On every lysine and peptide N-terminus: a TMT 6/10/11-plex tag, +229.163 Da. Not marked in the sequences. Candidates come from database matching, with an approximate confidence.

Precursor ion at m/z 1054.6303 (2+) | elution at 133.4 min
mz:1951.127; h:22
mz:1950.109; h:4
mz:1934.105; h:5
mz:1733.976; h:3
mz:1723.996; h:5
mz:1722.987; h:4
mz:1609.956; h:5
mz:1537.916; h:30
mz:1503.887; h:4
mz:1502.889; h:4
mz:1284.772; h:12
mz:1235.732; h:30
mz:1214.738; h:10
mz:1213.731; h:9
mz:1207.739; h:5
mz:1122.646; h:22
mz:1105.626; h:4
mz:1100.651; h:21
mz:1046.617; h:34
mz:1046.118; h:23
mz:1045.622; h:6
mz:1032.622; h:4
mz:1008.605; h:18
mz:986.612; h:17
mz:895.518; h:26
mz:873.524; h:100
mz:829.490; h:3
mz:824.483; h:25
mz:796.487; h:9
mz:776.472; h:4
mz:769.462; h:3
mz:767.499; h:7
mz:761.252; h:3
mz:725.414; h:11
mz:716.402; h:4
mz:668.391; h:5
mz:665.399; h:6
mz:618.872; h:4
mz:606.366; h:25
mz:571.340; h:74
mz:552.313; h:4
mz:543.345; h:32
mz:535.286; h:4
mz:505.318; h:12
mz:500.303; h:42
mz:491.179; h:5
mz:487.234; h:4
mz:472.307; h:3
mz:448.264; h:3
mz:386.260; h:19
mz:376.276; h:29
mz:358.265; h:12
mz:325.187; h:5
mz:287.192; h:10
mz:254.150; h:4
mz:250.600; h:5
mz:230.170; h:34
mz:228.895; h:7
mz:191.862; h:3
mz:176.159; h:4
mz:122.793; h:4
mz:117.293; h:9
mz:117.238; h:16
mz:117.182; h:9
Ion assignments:
230.170 tag ion
254.150 internal-PGV
287.192 b1
325.187 internal-NLP
358.265 a2
376.276 y1
386.260 b2
472.307 a3
500.303 b3
505.318 y2
543.345 a4
552.313 internal-PGVAIN
571.340 b4
606.366 y3
668.391 b5
725.414 b6
769.462 y13++
776.472 y5
796.487 a7
824.483 b7
873.524 y6
895.518 b8
986.612 y7
1008.605 b9
1045.622 prec-H2O++
1046.118 prec-NH3++
1046.617 prec-NH3++ 13C
1100.651 y8
1105.626 b10-NH3
1122.646 b10
1207.739 a11
1213.731 y9
1214.738 y9 13C
1235.732 b11
1284.772 y10
1502.889 b14
1503.887 b14 13C
1537.916 y13
1722.987 y15
1723.996 y15 13C
Possible identities: {"GVNAPGVAINLPGITEK": "very strong, 99%"}
Theoretical neutral mass: 2107.2407 Da
Protein: Pyruvate kinase (pyk, A0A7Y7UHL5)
Species: Lacticaseibacillus rhamnosus
Observed mass: 2107.246 Da
Residues whose order the peaks leave open: G13-I14

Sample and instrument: Organism: Lacticaseibacillus rhamnosus. Conditions of this sample: strain: BS-Pro-8 (KCTC 15876BP); material: bacterial vesicles (extracellular vesicles and cell-derived vesicles, pooled); method: TMT 6-plex, nano-LC C18, Orbitrap Exploris 480; tmt channels: extracellular vesicles and cell-derived vesicles. Protein digestion was performed with trypsin. Acquired with HCD fragmentation.